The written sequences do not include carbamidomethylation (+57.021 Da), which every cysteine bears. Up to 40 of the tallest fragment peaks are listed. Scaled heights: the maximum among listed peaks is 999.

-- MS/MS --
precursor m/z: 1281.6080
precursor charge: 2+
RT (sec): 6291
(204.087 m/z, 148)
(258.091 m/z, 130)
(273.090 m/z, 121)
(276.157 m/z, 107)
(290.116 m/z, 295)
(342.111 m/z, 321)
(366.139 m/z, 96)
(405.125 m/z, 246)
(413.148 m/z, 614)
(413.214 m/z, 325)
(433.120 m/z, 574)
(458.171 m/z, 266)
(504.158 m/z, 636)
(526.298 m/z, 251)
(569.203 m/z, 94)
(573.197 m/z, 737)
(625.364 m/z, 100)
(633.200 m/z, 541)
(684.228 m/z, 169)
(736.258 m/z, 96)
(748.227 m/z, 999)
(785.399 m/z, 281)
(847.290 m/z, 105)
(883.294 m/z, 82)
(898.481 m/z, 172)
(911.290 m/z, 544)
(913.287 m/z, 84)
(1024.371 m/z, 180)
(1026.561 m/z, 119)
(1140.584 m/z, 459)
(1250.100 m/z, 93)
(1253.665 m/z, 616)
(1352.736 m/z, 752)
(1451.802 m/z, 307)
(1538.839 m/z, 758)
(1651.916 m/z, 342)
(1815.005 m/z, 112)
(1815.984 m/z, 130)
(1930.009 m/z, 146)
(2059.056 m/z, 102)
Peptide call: [Formyl]-M[Oxidation]PCAEDYLSVVLNQLCVLHEK [85%]; [Formyl]-MP[Oxidation]CAEDYLSVVLNQLCVLHEK [5%]
Too few site-determining ions to place the modification firmly.
PTMs: formylation on the N-terminus and oxidation on M1 | Molecular formula: C110H176N28O36S3 | Calculated mass: 2561.1964 Da | Error: +2.0 ppm | Explained intensity: 84% | Bonds covered: 17 of 20 | Protein match: Albumin (ALB, P02768) | Organism: Homo sapiens | Order not shown by the fragments: M1-P2, N13-Q14, E20-K21
What each peak is for the first candidate: 748.227 b6, 1538.839 y13, 1352.736 y11, 573.197 int PCAED, 504.158 b4, 1253.665 y10, 433.120 b3, 911.290 b7, 633.200 b5, 1140.584 y9, 1651.916 y14, 413.214 y3, 1451.802 y12, 785.399 y6, 458.171 int PCAE, 526.298 y4, 405.125 a3, 1024.371 b8, 898.481 y7, 684.228 b6-CH4SO, 1930.009 y16, 258.091 int PC, 273.090 b2, 276.157 y2, 847.290 b7-CH4SO, 2059.056 y17, 625.364 y5, 736.258 int PCAEDY, 569.203 b5-CH4SO, 883.294 a7

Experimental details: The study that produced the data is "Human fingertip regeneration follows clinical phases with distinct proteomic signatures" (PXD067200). Sampled organism(s): Homo sapiens. Sample details: material: wound fluid; clinical group: fingertip amputation wound; treatment: silicone finger cap. The proteins had been digested by trypsin. The instrument used was Q Exactive HF.